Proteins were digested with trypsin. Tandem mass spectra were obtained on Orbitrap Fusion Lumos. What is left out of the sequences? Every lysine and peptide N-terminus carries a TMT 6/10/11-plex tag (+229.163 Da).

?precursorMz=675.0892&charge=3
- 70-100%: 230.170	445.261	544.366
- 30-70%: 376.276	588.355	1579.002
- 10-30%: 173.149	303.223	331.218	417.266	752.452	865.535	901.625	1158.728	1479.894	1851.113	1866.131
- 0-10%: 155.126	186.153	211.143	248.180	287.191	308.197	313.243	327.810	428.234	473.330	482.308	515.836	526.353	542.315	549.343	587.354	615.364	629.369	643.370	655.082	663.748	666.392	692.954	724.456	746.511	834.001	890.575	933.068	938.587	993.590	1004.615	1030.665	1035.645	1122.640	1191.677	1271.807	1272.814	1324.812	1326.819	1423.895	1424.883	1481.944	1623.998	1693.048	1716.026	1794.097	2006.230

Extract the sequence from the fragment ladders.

Precursor at m/z 675.0892 and 3+, hence neutral mass 2022.246 Da.

The y series goes from the C-terminus, and its starting value is water plus a proton (19.018):
y1 376.276: +357.258 = K(+229.16)
y3 544.366: +168.090 = a gap, perhaps A + P
y4 901.625: +357.259 = K(+229.16)
y5 1030.665: +129.040 = E
y6 1158.728: +128.063 = Q
y7 1271.807: +113.079 = L/I
y9 1481.944: +210.137 = a gap, perhaps L/I + P
y10 1579.002: +97.058 = P
y11 1693.048: +114.046 = N
Last y -> MH+ (whole peptide): 330.21 = T with the terminal +229.16

Series: b; read from: N-terminus; start: a proton (1.007):
b1 331.218: +330.211 = T with the terminal +229.16
b2 445.261: +114.043 = N
b3 542.315: +97.054 = P
b5 752.452: +210.137 = a gap, perhaps L/I + P
b6 865.535: +113.083 = L/I
b7 993.590: +128.055 = Q
b8 1122.640: +129.050 = E
b9 1479.894: +357.254 = K(+229.16)
(MH+ - H2O) less the final b ion: 525.35 = a gap (residues unknown)

Putting the steps together: TNP(210.137 Da)LQEK(168.090 Da)K. This is not a full sequence. Each L may be isoleucine.

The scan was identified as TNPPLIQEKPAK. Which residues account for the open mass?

PL accounts for the 210.137 gap (calc. 210.137).
PA accounts for the 168.090 gap (calc. 168.090).
Peptide mass: 2022.245 Da (calculated).

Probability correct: 99%
Peak assignments: 211.143 = internal PL; 230.170 = whole tag; 303.223 = a1; 308.197 = internal PPL; 331.218 = b1; 376.276 = y1; 417.266 = a2; 428.234 = b2-NH3; 445.261 = b2; 515.836 = y5++; 526.353 = y3-H2O; 542.315 = b3; 544.366 = y3; 549.343 = internal PPLIQ; 615.364 = internal QEK; 692.954 = y8++; 724.456 = a5; 752.452 = b5; 865.535 = b6; 901.625 = y4; 938.587 = internal PLIQEK; 993.590 = b7; 1030.665 = y5; 1122.640 = b8; 1158.728 = y6; 1271.807 = y7; 1479.894 = b9; 1481.944 = y9; 1579.002 = y10; 1693.048 = y11